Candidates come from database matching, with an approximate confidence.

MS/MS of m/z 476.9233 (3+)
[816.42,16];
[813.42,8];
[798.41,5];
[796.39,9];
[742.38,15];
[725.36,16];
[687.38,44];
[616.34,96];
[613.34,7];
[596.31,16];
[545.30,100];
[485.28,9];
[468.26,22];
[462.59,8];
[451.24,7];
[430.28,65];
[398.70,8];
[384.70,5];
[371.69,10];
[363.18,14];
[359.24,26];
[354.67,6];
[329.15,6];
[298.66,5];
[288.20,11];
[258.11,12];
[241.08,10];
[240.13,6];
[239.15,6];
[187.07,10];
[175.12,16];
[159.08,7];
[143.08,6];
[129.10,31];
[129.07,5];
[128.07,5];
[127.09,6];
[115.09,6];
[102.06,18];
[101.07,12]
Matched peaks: immonium Q 101.07, immonium E 102.06, internal AA-CO 115.09, internal AA 143.08, internal AD-CO 159.08, y1 175.12, internal AD 187.07, b2-H2O 239.15, b2-NH3 240.13, internal QE 258.11, y2 288.20, b5-NH3^2 298.66, internal QEA 329.15, y3 359.24, b6-NH3^2 363.18, b6^2 371.69, b7-NH3^2 398.70, y4 430.28, b4-NH3 468.26, b4 485.28, y5 545.30, b5-NH3 596.31, b5 613.34, y6 616.34, y7 687.38, b6-NH3 725.36, b6 742.38, b7-NH3 796.39, y8-H2O 798.41, b7 813.42, y8 816.42
Top hit: KQGK[+43.0058]QEAADAALR, probability 90%
Calculated mass: 1427.7481 Da
Precursor mass error: -0.0 ppm
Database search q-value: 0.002
From protein: Double-stranded RNA-specific adenosine deaminase (ADAR, P55265)
Residues: 778-790
Species: Homo sapiens
Observed mass: 1427.748 Da

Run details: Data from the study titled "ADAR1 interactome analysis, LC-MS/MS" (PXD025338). Biological source: Homo sapiens. Sample details: strain: HEK-293T; material: cells. Proteins were cut into peptides with trypsin. Precursors were fragmented using HCD; instrument: Q Exactive.